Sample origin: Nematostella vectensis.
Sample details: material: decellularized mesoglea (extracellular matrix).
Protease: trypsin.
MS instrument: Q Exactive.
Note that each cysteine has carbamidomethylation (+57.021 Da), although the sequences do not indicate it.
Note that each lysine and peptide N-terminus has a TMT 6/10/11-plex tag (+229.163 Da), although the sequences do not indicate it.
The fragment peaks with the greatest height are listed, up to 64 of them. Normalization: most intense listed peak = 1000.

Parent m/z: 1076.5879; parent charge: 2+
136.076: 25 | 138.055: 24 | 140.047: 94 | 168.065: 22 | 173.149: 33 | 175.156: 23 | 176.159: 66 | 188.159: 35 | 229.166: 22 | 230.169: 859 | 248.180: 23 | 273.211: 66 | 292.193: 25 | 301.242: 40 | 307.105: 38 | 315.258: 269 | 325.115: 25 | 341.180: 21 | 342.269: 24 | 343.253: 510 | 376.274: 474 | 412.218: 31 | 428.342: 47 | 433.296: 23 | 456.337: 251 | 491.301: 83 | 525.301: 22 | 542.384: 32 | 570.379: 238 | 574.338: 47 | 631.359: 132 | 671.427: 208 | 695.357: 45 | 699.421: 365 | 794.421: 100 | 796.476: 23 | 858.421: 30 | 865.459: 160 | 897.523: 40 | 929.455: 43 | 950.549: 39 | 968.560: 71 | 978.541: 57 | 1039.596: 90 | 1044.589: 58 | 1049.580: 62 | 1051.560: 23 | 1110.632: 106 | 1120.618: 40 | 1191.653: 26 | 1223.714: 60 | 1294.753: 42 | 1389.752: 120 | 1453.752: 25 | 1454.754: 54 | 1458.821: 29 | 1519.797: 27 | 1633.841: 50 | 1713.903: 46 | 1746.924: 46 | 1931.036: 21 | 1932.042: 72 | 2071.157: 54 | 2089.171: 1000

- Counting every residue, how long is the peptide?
  It has 16 residues.

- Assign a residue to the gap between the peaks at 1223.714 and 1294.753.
  Peak-to-peak difference 71.039; matches alanine (A), residue mass 71.037.

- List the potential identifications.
  - IINEPTAAAIAYGM(ox)DK	very high, 99%

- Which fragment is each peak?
  136.076 = Imm-Y | 230.169 = cleaved tag | 315.258 = a1 | 341.180 = internal PTAA | 343.253 = b1 | 376.274 = y1 | 412.218 = internal PTAAA | 428.342 = a2 | 456.337 = b2 | 491.301 = y2 | 525.301 = internal PTAAAI | 542.384 = a3 | 570.379 = b3 | 574.338 = y3-CH4SO | 631.359 = y4-CH4SO | 671.427 = a4 | 695.357 = y4 | 699.421 = b4 | 794.421 = y5-CH4SO | 796.476 = b5 | 858.421 = y5 | 865.459 = y6-CH4SO | 897.523 = b6 | 929.455 = y6 | 950.549 = b7-H2O | 968.560 = b7 | 978.541 = y7-CH4SO | 1039.596 = b8 | 1044.589 = precursor-CH4SO++ | 1049.580 = y8-CH4SO | 1110.632 = b9 | 1120.618 = y9-CH4SO | 1191.653 = y10-CH4SO | 1223.714 = b10 | 1294.753 = b11 | 1389.752 = y12-CH4SO | 1453.752 = y12

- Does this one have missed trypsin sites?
  No missed sites.

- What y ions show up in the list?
  y1, y2, y4, y5, y6 and y12.

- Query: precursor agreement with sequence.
  The m/z should be 1076.5898 in theory, so the error is -1.8 ppm.